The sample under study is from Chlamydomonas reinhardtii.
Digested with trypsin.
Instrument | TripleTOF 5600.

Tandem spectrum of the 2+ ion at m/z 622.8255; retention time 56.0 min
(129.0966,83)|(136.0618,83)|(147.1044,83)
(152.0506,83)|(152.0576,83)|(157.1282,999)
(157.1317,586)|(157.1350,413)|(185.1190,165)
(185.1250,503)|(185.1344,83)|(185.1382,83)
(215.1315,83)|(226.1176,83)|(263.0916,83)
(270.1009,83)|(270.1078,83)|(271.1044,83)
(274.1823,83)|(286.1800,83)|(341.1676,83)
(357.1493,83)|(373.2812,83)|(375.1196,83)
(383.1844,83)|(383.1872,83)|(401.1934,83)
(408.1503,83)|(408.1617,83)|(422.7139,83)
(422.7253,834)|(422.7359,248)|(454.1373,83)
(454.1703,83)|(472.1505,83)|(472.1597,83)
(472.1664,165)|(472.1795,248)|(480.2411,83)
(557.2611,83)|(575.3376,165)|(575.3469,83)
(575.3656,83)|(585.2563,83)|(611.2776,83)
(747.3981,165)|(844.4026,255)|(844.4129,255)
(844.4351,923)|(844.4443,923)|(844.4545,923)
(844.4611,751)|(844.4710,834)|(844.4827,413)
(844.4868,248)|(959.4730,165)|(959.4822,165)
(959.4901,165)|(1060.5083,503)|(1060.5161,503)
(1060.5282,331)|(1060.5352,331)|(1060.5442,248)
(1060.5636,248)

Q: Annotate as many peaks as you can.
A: 157.1350 (a2); 185.1250 (b2); 270.1078 (internal DPG); 286.1800 (b3); 373.2812 (y3); 383.1872 (b4-H2O); 422.7253 (y8^2); 472.1664 (internal PGDSD); 480.2411 (y9^2); 575.3376 (y5); 585.2563 (internal PGDSDI); 747.3981 (y7); 844.4443 (y8); 959.4730 (y9); 1060.5161 (y10)

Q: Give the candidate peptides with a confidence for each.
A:
1. AITDPGDSDIIK (confidence 99%)

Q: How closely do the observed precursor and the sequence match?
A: Since the calculated m/z is 622.8221, the error works out to +5.5 ppm.

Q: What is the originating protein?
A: Ribosomal protein eL8/eL30/eS12/Gadd45 domain-containing protein (CHLRE_10g420750v5, A8ICT1), residues 96 to 107.

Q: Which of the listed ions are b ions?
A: b2 and b3.